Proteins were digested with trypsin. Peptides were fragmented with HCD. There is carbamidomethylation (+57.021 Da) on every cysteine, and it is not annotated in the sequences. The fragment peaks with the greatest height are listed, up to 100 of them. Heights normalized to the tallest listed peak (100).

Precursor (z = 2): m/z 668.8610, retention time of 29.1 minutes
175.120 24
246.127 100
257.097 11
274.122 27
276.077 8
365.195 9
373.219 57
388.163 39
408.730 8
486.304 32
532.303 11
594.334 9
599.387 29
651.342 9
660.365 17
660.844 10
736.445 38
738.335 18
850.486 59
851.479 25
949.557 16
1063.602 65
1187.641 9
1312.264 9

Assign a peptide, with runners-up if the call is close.
CINVNHILPTR (very high)

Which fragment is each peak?
246.127 -> a2, 1063.602 -> y9, 850.486 -> y7, 373.219 -> y3, 388.163 -> b3, 736.445 -> y6, 486.304 -> y4, 599.387 -> y5, 274.122 -> b2, 175.120 -> y1, 738.335 -> b6, 949.557 -> y8, 532.303 -> y9^2+, 365.195 -> internal-NHI